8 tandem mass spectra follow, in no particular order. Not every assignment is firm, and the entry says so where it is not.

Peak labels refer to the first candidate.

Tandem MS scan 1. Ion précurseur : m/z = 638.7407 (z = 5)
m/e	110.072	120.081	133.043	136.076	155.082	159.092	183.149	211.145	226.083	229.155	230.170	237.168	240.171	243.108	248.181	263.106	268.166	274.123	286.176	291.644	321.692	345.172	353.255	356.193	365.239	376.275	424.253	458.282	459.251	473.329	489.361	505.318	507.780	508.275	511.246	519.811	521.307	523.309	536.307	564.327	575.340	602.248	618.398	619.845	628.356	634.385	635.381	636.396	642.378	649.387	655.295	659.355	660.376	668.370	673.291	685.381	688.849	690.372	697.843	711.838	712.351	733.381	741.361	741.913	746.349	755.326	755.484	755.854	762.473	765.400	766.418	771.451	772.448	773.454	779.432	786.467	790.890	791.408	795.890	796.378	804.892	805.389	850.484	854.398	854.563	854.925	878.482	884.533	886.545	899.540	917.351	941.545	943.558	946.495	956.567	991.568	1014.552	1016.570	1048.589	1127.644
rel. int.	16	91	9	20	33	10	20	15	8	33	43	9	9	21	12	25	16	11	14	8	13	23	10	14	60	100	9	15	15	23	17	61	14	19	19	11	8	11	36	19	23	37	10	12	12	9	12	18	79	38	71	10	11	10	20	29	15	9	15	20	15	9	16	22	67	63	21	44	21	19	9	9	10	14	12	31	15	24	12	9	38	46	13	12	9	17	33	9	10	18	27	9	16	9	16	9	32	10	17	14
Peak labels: 110.072 [H immonium]; 133.043 [C(cam) immonium]; 136.076 [Y immonium]; 230.170 [intact tag]; 268.166 [int(SVV-H2O)]; 286.176 [int(SVV)]; 321.692 [y3++]; 356.193 [int(LNQ)]; 376.275 [y1]; 505.318 [y2]; 507.780 [y6++]; 564.327 [y7++]; 619.845 [y8-NH3++]; 628.356 [y8++]; 642.378 [y3]; 655.295 [b8++]; 685.381 [y9++]; 711.838 [b9++]; 741.913 [y10++]; 746.349 [b10-H2O++]; 795.890 [b11-H2O++]; 796.378 [b11-NH3++]; 804.892 [b11++]; 805.389 [b11++ isotope]; 1014.552 [y6]; 1127.644 [y7]
ID: [TMT6plex]-RMPC[Carbamidomethyl]AE[Carbamidomethyl]DYLSVVLNQLC[Carbamidomethyl]VLHEK[TMT6plex]
Confidence: 40%
Other candidates: [TMT6plex]-RMPC[Carbamidomethyl]AED[Carbamidomethyl]YLSVVLNQLC[Carbamidomethyl]VLHEK[TMT6plex] [25%]; [TMT6plex]-RM[Carbamidomethyl]PC[Carbamidomethyl]AEDYLSVVLNQLC[Carbamidomethyl]VLHEK[TMT6plex] [10%]
Localization is not certain.
Neutral mass: 3188.667 Da

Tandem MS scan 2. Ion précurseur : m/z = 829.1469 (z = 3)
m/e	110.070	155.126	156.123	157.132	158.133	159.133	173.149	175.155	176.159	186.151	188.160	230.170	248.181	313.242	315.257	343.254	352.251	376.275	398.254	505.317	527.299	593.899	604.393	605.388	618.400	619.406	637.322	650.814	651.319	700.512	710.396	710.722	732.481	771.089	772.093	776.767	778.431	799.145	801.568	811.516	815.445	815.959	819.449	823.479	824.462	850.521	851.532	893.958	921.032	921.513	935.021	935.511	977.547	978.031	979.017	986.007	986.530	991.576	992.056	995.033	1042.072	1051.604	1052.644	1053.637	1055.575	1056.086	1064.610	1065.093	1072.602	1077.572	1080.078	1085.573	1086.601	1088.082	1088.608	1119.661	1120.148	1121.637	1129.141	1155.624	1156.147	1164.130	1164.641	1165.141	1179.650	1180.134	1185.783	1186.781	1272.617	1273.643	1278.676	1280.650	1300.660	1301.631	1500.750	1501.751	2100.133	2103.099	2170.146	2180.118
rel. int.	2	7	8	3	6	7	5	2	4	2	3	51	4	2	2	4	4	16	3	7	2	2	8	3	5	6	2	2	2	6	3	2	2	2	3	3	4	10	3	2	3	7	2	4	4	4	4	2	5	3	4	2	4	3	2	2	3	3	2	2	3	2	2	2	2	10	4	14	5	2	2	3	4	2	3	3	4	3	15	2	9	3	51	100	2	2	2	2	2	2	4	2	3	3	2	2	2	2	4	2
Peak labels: 230.170 [intact tag]; 315.257 [a1]; 343.254 [b1]; 376.275 [y1]; 505.317 [y2]; 618.400 [y3]; 650.814 [b6++]; 651.319 [b6++ isotope]; 700.512 [b2]; 811.516 [y5-NH3]; 823.479 [p-NH3+++]; 851.532 [b3]; 1055.575 [b11++]; 1185.783 [y6]; 1186.781 [y6 isotope]
ID: [TMT6plex]-LK[TMT6plex]EC[Carbamidomethyl]C[Carbamidomethyl]EK[TMT6plex]PLLEK[TMT6plex], carrying a sodium ion in place of a proton (+21.982 Da) at an undetermined site
Confidence: 40%
Neutral mass: 2484.419 Da

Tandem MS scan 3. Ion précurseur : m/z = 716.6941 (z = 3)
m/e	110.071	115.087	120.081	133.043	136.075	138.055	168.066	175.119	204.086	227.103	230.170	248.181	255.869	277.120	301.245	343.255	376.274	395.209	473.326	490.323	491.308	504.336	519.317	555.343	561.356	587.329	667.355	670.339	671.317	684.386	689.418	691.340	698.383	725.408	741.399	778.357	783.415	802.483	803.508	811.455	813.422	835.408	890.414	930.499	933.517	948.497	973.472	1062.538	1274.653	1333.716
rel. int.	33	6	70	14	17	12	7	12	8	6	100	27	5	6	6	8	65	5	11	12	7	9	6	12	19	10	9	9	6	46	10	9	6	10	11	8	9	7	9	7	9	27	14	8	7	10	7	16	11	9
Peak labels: 133.043 [C(cam) immonium]; 230.170 [intact tag]; 343.255 [b1]; 376.274 [y1]; 490.323 [y2]; 587.329 [y3]; 667.355 [y4-NH3]; 684.386 [y4]; 691.340 [b4]; 813.422 [y5]; 835.408 [b6]; 948.497 [b7]; 973.472 [y6]; 1062.538 [b8]
ID: [TMT6plex]-LC[Carbamidomethyl]MGSGLNLC[Carbamidomethyl]EPN[Ammonia-loss]NK[TMT6plex]
Confidence: 65%
Other candidates: [TMT6plex]-LC[Carbamidomethyl]MGSGLNLC[Carbamidomethyl]EPNN[Ammonia-loss]K[TMT6plex] [5%]
Localization is not certain.
Neutral mass: 2147.060 Da

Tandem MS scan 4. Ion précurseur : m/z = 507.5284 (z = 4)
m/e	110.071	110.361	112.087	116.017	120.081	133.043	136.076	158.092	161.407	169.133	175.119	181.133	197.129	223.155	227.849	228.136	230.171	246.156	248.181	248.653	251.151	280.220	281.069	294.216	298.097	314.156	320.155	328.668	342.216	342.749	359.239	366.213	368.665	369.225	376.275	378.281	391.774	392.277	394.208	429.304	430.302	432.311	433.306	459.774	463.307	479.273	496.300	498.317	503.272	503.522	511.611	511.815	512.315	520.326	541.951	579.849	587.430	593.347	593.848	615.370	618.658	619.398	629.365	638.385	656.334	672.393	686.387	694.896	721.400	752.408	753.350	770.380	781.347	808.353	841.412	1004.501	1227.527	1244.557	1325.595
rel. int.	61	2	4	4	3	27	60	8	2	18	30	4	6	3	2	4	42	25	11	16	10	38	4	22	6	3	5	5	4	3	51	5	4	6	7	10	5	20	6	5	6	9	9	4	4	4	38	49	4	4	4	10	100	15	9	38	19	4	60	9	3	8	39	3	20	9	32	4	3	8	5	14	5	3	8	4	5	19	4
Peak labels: 110.071 [H immonium]; 112.087 [R-NH3 immonium]; 133.043 [C(cam) immonium]; 136.076 [Y immonium]; 158.092 [y1-NH3]; 169.133 [int(PV-CO)]; 175.119 [y1]; 197.129 [int(PV)]; 223.155 [int(HL-CO)]; 230.171 [intact tag]; 246.156 [y2]; 248.653 [y4++]; 251.151 [int(HL)]; 294.216 [b1++]; 298.097 [int(C[Carbamidomethyl]H)]; 320.155 [y5-NH3++]; 328.668 [y5++]; 342.216 [y3-NH3]; 342.749 [b2++]; 359.239 [y3]; 392.277 [b3++]; 479.273 [y4-NH3]; 496.300 [y4]; 503.272 [p-NH3++++]; 503.522 [p-NH3++++ isotope]; 512.315 [b5++]; 587.430 [b1]; 593.848 [b6++]; 629.365 [b7++]; 656.334 [y5]; 686.387 [b8++]; 753.350 [y6-NH3]; 770.380 [y6]; 841.412 [y7]; 1227.527 [y10-NH3]; 1244.557 [y10]; 1325.595 [y11-H2O]
ID: [TMT6plex]-K[TMT6plex]PVE[Dehydrated]EYANC[Carbamidomethyl]HLAR
Confidence: 45%
Other candidates: [TMT6plex]-K[TMT6plex]PVEE[Dehydrated]YANC[Carbamidomethyl]HLAR [45%]
Localization is not certain.
Neutral mass: 2026.084 Da

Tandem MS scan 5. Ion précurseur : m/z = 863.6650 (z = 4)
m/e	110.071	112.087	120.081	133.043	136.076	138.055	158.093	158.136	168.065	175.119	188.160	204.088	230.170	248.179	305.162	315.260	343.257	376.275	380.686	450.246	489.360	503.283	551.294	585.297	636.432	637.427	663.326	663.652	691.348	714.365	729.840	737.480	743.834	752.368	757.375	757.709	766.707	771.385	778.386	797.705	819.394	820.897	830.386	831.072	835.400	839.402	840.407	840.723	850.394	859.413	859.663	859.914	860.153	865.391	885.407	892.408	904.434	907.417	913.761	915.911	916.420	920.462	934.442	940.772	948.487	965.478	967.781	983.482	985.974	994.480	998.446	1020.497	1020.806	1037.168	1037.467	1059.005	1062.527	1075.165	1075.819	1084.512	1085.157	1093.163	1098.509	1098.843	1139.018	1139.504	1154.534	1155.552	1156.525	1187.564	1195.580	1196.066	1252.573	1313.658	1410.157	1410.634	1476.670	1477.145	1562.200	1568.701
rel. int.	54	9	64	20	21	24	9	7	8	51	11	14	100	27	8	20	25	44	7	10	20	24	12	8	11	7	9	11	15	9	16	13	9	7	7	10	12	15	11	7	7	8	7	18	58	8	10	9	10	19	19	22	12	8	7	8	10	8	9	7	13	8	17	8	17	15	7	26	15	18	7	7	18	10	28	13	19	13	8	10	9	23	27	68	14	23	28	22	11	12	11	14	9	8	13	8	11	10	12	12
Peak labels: 112.087 [R-NH3 immonium]; 120.081 [F immonium]; 133.043 [C(cam) immonium]; 136.076 [Y immonium]; 158.093 [y1-NH3]; 175.119 [y1]; 230.170 [intact tag]; 305.162 [y2-NH3]; 315.260 [a1]; 343.257 [b1]; 450.246 [y4]; 503.283 [b2]; 551.294 [y5]; 691.348 [b4]; 714.365 [y6]; 771.385 [y7]; 778.386 [b5]; 835.400 [b6]; 859.413 [p-NH3++++]; 859.663 [p-NH3++++ isotope]; 859.914 [p-NH3++++ 2nd isotope]; 916.420 [y8-H2O]; 934.442 [y8]; 948.487 [b7]; 983.482 [y15++]; 1059.005 [y16++]; 1062.527 [b8]; 1139.018 [y17++]; 1154.534 [y10]; 1195.580 [y18++]; 1252.573 [y19++]
ID: [TMT6plex]-LC[Carbamidomethyl]MGSGLNLC[Carbamidomethyl]EPNNK[TMT6plex]EGYYGYTGAFR + a sodium ion in place of a proton (+21.982 Da) (site open)
Confidence: 90%
Neutral mass: 3450.631 Da

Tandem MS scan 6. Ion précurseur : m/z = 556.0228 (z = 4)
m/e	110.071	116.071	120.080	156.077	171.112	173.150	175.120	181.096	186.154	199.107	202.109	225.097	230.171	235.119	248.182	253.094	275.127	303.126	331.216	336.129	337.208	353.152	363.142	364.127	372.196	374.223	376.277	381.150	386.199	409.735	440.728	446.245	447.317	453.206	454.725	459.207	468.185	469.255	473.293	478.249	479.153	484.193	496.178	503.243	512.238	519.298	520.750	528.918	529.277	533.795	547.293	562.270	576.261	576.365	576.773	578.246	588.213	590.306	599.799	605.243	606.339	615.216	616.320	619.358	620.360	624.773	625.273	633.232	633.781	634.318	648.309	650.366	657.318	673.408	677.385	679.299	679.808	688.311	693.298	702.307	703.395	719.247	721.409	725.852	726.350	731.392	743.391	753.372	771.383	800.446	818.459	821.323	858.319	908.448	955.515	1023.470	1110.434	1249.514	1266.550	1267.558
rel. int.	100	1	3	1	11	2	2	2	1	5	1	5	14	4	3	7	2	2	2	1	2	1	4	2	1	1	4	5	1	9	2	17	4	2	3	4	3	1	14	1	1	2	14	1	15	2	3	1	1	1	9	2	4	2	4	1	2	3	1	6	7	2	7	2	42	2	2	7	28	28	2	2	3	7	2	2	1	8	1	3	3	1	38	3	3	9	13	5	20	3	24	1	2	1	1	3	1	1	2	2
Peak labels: 110.071 [H immonium]; 120.080 [F immonium]; 171.112 [int(PT-CO)]; 181.096 [int(PT-H2O)]; 199.107 [int(PT)]; 225.097 [int(SH)]; 230.171 [intact tag]; 235.119 [int(HP)]; 253.094 [int(HD)]; 275.127 [int(HH)]; 331.216 [b1]; 376.277 [y1]; 381.150 [int(HDQ)]; 386.199 [b5++]; 409.735 [y5++]; 446.245 [b2]; 454.725 [b6++]; 469.255 [y6-H2O++]; 473.293 [y2]; 496.178 [int(HDQD)]; 512.238 [b7++]; 519.298 [a3]; 529.277 [b3-H2O]; 547.293 [b3]; 576.261 [b8++]; 599.799 [y8++]; 616.320 [b4-H2O]; 620.360 [y3]; 624.773 [b9-H2O++]; 625.273 [b9-NH3++]; 633.781 [b9++]; 634.318 [b4]; 648.309 [y9-H2O++]; 657.318 [y9++]; 693.298 [b10-H2O++]; 702.307 [b10++]; 703.395 [y4-H2O]; 721.409 [y4]; 725.852 [y10++]; 726.350 [y10++ isotope]; 743.391 [a5]; 753.372 [b5-H2O]; 771.383 [b5]; 800.446 [y5-H2O]; 818.459 [y5]; 908.448 [b6]; 955.515 [y6]; 1023.470 [b7]; 1249.514 [b9-NH3]; 1266.550 [b9]; 1267.558 [b9 isotope]
ID: [TMT6plex]-TDTSHHDQDHPTFN[Ammonia-loss]K[TMT6plex]
Confidence: 75%
Neutral mass: 2220.062 Da

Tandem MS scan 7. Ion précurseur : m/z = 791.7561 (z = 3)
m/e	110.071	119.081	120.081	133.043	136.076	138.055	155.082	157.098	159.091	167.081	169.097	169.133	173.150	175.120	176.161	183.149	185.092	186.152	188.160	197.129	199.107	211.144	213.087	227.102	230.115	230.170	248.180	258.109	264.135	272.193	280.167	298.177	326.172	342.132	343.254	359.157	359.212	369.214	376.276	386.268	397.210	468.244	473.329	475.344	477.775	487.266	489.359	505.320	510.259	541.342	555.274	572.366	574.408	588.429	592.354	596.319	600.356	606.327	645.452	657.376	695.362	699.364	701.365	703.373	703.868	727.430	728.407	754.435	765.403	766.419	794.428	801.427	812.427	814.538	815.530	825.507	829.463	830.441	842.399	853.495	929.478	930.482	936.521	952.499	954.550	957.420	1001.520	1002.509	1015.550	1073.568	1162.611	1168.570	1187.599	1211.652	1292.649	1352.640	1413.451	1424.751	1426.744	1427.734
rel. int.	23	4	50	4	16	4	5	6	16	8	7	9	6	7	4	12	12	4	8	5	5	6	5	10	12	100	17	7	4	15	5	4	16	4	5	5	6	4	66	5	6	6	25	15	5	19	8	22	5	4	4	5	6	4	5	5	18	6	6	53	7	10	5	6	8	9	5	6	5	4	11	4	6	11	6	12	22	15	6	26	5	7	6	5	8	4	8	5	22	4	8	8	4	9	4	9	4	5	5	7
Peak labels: 120.081 [F immonium]; 159.091 [W immonium]; 230.170 [intact tag]; 280.167 [int(PVT-H2O)]; 298.177 [int(PVT)]; 359.157 [int(TQE)]; 359.212 [b1]; 376.276 [y1]; 487.266 [b2]; 505.320 [y2]; 555.274 [int(PVTQE)]; 572.366 [a3]; 600.356 [b3]; 657.376 [b4]; 701.365 [y9-H2O++]; 754.435 [b5]; 801.427 [y11-H2O++]; 812.427 [y5-NH3]; 825.507 [a6]; 829.463 [y5]; 853.495 [b6]; 936.521 [b7-H2O]; 954.550 [b7]; 1015.550 [y6]; 1162.611 [y7]; 1211.652 [b9]
ID: [TMT6plex]-EQLGPVTQEFWD[Dehydrated]NLEK[TMT6plex]
Confidence: 85%
Modified residues: a TMT 6/10/11-plex tag on the N-terminus, dehydration on D12 and a TMT 6/10/11-plex tag on K16 | Mass error: +2.0 ppm | Neutral mass: 2372.246 Da

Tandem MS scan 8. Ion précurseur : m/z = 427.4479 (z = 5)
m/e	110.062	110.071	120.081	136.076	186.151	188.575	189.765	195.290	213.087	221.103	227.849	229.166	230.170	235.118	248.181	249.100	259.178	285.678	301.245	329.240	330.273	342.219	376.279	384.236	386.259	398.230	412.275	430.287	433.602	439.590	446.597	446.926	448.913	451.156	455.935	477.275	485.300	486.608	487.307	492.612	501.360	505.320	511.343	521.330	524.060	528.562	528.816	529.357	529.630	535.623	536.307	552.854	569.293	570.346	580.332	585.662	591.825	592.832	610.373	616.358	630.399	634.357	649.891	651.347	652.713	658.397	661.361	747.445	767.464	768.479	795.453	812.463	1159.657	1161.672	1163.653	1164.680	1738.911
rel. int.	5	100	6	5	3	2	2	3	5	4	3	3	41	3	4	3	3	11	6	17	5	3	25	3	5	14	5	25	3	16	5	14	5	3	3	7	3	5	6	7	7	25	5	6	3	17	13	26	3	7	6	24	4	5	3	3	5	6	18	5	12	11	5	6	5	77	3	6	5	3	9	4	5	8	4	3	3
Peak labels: 110.071 [H immonium]; 230.170 [intact tag]; 235.118 [int(HP)]; 301.245 [a1]; 329.240 [b1]; 376.279 [y1]; 398.230 [b5++]; 412.275 [b2-H2O]; 430.287 [b2]; 446.926 [y7+++]; 487.307 [y2-H2O]; 492.612 [y8+++]; 501.360 [a3]; 505.320 [y2]; 511.343 [b3-H2O]; 529.357 [b3]; 535.623 [y9+++]; 552.854 [y5++]; 616.358 [y3-H2O]; 630.399 [a4]; 634.357 [y3]; 658.397 [b4]; 661.361 [y7-NH3++]; 747.445 [y4]; 767.464 [a5]; 795.453 [b5]
ID: [TMT6plex]-VTVEHPDK[TMT6plex]LEEK[TMT6plex] with a sodium ion in place of a proton (+21.982 Da); the site is not settled
Confidence: 90%
Neutral mass: 2132.203 Da

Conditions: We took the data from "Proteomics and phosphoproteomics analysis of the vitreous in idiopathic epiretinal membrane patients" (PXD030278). Biological source: Homo sapiens. Vitreous lysed with protease and phosphatase inhibitors, acetone-precipitated, trypsin-digested, TMT-labelled, high-pH RP fractionated into 9 fractions, IMAC phosphopeptide enrichment; nanoLC-MS/MS on Orbitrap Exploris 480 with FAIMS, DDA HCD. The digest was prepared with trypsin. Spectra were recorded on Orbitrap Exploris 480 using HCD fragmentation.